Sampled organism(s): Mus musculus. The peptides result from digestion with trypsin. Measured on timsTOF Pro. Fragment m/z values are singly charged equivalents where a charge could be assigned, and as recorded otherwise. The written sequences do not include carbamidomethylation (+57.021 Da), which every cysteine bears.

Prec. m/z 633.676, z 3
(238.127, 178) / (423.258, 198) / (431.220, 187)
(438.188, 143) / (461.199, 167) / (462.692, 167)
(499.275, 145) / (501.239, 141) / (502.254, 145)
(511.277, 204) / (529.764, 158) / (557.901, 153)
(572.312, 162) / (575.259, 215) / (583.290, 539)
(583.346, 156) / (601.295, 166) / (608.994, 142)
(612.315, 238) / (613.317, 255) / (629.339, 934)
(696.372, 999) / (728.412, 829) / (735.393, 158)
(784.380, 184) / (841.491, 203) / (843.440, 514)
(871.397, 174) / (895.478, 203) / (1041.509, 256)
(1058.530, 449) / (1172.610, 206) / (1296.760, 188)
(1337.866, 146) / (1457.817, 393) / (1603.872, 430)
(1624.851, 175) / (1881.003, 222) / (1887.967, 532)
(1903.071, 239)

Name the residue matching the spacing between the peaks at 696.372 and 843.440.
Subtraction gives 147.068, which matches the residue mass of phenylalanine (F) (147.068).

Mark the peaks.
423.258 = y3, 529.764 = y8++, 583.290 = y4, 612.315 = b5-NH3, 629.339 = b5, 696.372 = y5, 728.412 = b6, 841.491 = b7, 843.440 = y6, 1041.509 = y8-NH3, 1058.530 = y8

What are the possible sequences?
KVTNWVLNTFLCYLK, very strong

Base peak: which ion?
The ion y5 accounts for m/z 696.372: the last 5 residues (LCYLK), charge 1+.

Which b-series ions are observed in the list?
b5, b6 and b7.

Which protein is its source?
Glutamyl-tRNA(Gln) amidotransferase subunit B, mitochondrial (Gatb, Q99JT1), residues 421 to 435.

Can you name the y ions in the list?
y3, y4, y5, y6 and y8.